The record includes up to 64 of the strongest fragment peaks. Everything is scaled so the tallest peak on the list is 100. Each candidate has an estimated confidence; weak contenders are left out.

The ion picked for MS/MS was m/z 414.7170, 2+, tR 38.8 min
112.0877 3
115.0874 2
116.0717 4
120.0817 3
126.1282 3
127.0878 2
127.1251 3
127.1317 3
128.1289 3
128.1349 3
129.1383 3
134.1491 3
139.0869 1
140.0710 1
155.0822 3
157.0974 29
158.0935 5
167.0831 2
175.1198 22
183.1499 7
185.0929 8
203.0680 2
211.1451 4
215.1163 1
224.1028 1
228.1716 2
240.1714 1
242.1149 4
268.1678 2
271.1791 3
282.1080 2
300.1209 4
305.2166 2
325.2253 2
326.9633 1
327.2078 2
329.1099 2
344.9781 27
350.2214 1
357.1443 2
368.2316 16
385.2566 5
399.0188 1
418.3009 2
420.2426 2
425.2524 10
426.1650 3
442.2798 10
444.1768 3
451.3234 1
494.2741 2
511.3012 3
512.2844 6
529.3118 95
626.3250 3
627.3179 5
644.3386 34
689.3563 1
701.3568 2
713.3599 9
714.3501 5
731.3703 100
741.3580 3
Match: PSDSGPLR
Confidence: 0.99
Modifications: none; Molecular formula: C34H57N11O13; Theoretical neutral mass: 827.4137 Da; Precursor error: +6.9 ppm; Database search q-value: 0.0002; Precursor neutral mass: 827.419 Da; Cleavage: one end was not made by the enzyme; Order taken from the database: P6-L7
Matched peaks:
- 112.0877: imm. R-NH3
- 127.0878: int GP-CO
- 155.0822: int GP
- 157.0974: a2
- 158.0935: y1-NH3
- 167.0831: b2-H2O
- 175.1198: y1
- 183.1499: int PL-CO
- 185.0929: b2
- 203.0680: int SD
- 211.1451: int PL
- 224.1028: int SGP-H2O
- 242.1149: int SGP
- 268.1678: int GPL
- 271.1791: y2-NH3
- 282.1080: b3-H2O
- 300.1209: b3
- 357.1443: int DSGP
- 368.2316: y3-NH3
- 385.2566: y3
- 425.2524: y4-NH3
- 426.1650: b5-H2O
- 442.2798: y4
- 444.1768: b5
- 511.3012: y5-H2O
- 512.2844: y5-NH3
- 529.3118: y5
- 626.3250: y6-H2O
- 627.3179: y6-NH3
- 644.3386: y6
- 713.3599: y7-H2O
- 714.3501: y7-NH3
- 731.3703: y7

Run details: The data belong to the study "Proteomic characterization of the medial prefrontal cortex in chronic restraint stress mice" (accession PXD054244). This sample is of Mus musculus origin. Recorded for this sample: material: medial prefrontal cortex. Digestion of the proteins employed trypsin. Source instrument: Orbitrap Fusion Lumos.